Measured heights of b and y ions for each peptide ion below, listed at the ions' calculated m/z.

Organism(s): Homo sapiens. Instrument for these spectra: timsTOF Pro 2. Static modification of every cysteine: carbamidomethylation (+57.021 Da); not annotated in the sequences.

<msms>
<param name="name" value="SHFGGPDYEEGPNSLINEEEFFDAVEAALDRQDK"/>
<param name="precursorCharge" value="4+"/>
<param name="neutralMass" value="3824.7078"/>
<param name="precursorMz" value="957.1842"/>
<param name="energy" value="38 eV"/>
<mzs>495.701 560.223 1120.029 1176.571 1006.466 972.424 1063.487 990.395 694.281 861.353 877.423 1119.438 737.797 1176.459 1220.087 661.326 812.902</mzs>
<intensities>100 81 80 70 65 63 63 61 58 56 55 54 46 45 43 39 27</intensities>
<assignment>"b9 2+" "b10 2+" "y19 2+" "y20 2+" "y17 2+" "b18 2+" "y18 2+" "b9" "b13 2+" "b8" "y15 2+" "b10" "b14 2+" "b11" "y21 2+" "y5" "y14 2+"</assignment>
</msms>

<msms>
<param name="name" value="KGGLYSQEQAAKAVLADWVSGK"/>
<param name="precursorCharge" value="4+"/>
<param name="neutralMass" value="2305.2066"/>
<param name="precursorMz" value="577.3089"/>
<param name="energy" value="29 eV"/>
<mzs>722.401 291.166 658.372 976.000 974.531 762.378 1572.838</mzs>
<intensities>100 94 86 86 79 39 7</intensities>
<assignment>"y14 2+" "y3" "y13 2+" "y18 2+" "y9" "y7" "y15"</assignment>
</msms>

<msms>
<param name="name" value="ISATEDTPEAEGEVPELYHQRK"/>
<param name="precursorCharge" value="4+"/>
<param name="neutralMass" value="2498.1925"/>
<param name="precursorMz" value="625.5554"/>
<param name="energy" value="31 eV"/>
<mzs>842.918 778.397 535.791 718.325 568.331 891.444 272.160 1298.685 742.878 585.325 944.421 1484.749 731.395 649.846 678.357</mzs>
<intensities>100 93 92 63 60 58 56 56 55 53 53 43 34 33 25</intensities>
<assignment>"y14 2+" "y13 2+" "y8 2+" "b7" "y4" "y15 2+" "b3" "y10" "y12 2+" "y9 2+" "b9" "y12" "y5" "y10 2+" "y11 2+"</assignment>
</msms>

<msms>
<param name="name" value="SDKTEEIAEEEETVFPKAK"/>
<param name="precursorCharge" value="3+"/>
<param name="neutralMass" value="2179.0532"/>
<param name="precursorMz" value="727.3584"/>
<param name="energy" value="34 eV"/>
<mzs>443.298 590.366 345.221 689.348 745.891 746.320 589.309 869.389 1048.567 502.233 1017.481 653.830 689.434 690.294 1132.500 631.275 561.251 460.266 218.150 874.933 566.754 989.504 919.525 925.457 1003.458 1390.586 803.378 874.415 1377.690 1306.652 1261.543 790.482 1177.610 331.161 1491.633</mzs>
<intensities>100 68 62 54 45 45 40 40 39 38 38 37 37 37 36 35 34 32 30 30 28 27 24 22 21 21 20 16 16 15 12 8 7 3 3</intensities>
<assignment>"y4" "y5" "y6 2+" "y12 2+" "y13 2+" "b13 2+" "y10 2+" "b15 2+" "y9" "b9 2+" "b18 2+" "y11 2+" "y6" "b6" "b10" "b11 2+" "b5" "y8 2+" "y2" "y15 2+" "b10 2+" "y17 2+" "y8" "y16 2+" "b9" "b12" "b7" "b8" "y12" "y11" "b11" "y7" "y10" "b3" "b13"</assignment>
</msms>

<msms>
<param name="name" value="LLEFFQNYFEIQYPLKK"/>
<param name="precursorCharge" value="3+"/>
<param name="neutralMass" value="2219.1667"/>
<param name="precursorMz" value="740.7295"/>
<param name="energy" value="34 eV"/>
<mzs>227.175 509.800 997.507 356.218 932.985 889.551 485.345 785.917 388.292 445.279 503.286 1054.049 859.451 776.466 721.888 650.355 1018.593 1331.631 1165.662 648.408 892.456 664.866 1055.520 1037.538 1202.588 1328.725 1570.826 1572.773 1442.768 388.737 583.334 778.413</mzs>
<intensities>100 83 81 79 62 61 60 58 55 55 54 53 52 52 46 44 42 41 39 36 32 32 31 22 22 21 18 18 17 16 16 9</intensities>
<assignment>"b2" "y8 2+" "y15 2+" "b3" "y14 2+" "y7" "y4" "y12 2+" "y3" "y7 2+" "b4" "y16 2+" "y13 2+" "y6" "y11 2+" "b5" "y8" "b10" "y9" "y5" "b7" "y10 2+" "b8" "b16 2+" "b9" "y10" "y12" "b12" "y11" "y6 2+" "y9 2+" "b6"</assignment>
</msms>